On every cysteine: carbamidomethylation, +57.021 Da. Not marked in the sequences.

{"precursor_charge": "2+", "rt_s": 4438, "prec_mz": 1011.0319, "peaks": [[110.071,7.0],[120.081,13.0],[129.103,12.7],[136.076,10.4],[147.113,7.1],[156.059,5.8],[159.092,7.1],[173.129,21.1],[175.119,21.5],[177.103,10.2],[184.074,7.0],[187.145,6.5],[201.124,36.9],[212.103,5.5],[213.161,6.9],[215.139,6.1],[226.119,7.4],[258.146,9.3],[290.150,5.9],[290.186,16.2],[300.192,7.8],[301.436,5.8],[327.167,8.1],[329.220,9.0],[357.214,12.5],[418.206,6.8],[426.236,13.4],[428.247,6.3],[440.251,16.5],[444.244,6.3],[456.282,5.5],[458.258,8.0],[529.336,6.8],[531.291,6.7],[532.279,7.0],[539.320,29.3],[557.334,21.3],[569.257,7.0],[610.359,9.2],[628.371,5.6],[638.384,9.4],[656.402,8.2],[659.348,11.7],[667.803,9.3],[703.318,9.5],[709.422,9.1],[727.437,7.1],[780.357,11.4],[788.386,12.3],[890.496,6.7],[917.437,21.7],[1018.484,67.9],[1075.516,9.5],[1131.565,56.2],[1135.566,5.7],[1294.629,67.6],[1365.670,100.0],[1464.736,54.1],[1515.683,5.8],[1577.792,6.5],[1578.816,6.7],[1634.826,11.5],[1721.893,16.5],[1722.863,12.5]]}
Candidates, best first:
  TVVSGLVAYITEEQLQDR: confident, 99%
PTMs: none
Mass error: +0.8 ppm
Cleavages seen: 16 of 17
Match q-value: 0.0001
Protein: Tyrosine--tRNA ligase, cytoplasmic (yars1, Q6TGS6)
Position in protein: 402-419
Organism: Danio rerio
Neutral mass: 2020.049 Da
Assigned peaks: y1 175.119; y2 290.150; y3 418.206; y4 531.291; y5 659.348; y6 788.386; y7 917.437; y8 1018.484; y9 1131.565; y10 1294.629; y11 1365.670; y12 1464.736; y14 1634.826; y15 1721.893; b2 201.124; b3 300.192; b5 444.244; b6 557.334; b7 656.402; b8 727.437; b9 890.496; b5-H2O 426.236; b6-H2O 539.320; b7-H2O 638.384; b8-H2O 709.422; a2 173.129; a6 529.336; internal IT-CO 187.145; internal LV 213.161; internal IT 215.139; internal SGL 258.146; internal VSGL 357.214; immonium Y 136.076

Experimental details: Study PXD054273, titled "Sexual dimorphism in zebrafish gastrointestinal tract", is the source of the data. Species of origin: Danio rerio. Proteins were proteolysed with trypsin. How were the spectra acquired? On Q Exactive HF, using HCD.